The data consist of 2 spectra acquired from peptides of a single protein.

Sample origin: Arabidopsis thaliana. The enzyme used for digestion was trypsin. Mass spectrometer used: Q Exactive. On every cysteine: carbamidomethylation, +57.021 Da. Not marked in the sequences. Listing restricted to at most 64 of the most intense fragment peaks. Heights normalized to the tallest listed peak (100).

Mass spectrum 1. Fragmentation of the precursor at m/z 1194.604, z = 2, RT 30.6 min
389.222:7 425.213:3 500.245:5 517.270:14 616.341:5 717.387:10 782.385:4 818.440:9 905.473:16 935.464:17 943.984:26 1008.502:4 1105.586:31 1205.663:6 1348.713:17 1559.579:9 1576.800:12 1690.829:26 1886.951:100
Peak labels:
389.222	y_3 +NQK
517.270	y_4 +Q
616.341	y_5 +V
717.387	y_6 +T
818.440	y_7 +T
905.473	y_8 +S
1105.586	y_10 +SL
1348.713	y_13 +GSV
1576.800	y_15 +NN
1690.829	y_16 +N
1886.951	y_18 +PV
943.984	y_18^2
1008.502	y_19^2 +E
500.245	y_4-NH3
935.464	y_18-NH3^2
425.213	internal PVNN
Rank 1: ATSLEPVNNNGSVSLSTTVQNQK
Probability correct: 0.99

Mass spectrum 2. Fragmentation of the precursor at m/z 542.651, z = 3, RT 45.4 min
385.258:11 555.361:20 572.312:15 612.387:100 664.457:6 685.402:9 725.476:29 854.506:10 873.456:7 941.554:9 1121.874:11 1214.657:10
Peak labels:
385.258	y_3 +IPR
555.361	y_5 +GI
612.387	y_6 +G
725.476	y_7 +L
854.506	y_8 +E
941.554	y_9 +S
572.312	b_5
685.402	b_6 +L
Rank 1: TM[Oxidation]LPLLSELGGIIPR
Probability correct: 0.99

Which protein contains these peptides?
Phytyl ester synthase 1, chloroplastic (PES1, Q9ZVN2).

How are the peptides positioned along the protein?
ATSLEPVNNNGSVSLSTTVQNQK (37-59), TMLPLLSELGGIIPR (287-301).

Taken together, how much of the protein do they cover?
Covered: 38 of 704 residues = 5%.